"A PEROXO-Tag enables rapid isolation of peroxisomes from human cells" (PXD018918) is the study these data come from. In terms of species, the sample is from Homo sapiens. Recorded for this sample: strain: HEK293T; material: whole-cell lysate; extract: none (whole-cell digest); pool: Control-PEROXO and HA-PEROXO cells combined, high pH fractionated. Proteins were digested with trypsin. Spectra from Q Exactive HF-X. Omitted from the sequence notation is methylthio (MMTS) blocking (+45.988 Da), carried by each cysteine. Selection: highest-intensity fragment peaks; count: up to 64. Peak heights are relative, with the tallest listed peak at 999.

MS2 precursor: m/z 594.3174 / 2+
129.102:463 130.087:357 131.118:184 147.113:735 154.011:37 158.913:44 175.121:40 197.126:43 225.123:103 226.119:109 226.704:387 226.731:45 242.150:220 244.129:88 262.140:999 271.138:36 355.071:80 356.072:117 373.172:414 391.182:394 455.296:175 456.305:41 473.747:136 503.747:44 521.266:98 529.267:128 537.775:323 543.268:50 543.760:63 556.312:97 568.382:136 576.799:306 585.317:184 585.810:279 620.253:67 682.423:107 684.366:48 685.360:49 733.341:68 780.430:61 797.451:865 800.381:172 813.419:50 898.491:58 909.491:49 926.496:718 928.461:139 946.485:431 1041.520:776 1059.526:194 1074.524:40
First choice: LQGK[+28.0313]INDEDK
Chance of being right: 90%
Modified residues: dimethylation on K4 | Molecular formula: C50H86N14O19 | Precursor error: +0.7 ppm | Share of listed intensity explained: 77% | Backbone bonds with an ion: 8 of 9 | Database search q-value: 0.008 | Species: Homo sapiens | Residues the ladder does not order: G3-K4
Ions assigned:
262.140 y2
797.451 b7
1041.520 b9
147.113 y1
926.496 b8
129.102 y1-H2O
946.485 y8
373.172 y3-H2O
391.182 y3
130.087 y1-NH3
537.775 y9^2
585.810 precursor-NH3^2
242.150 b2
585.317 precursor-H2O^2
455.296 b4
473.747 y8^2
568.382 b5
529.267 y9-NH3^2
682.423 b6
225.123 b2-NH3
521.266 b9^2
244.129 y2-H2O
733.341 y6
620.253 y5
780.430 b7-NH3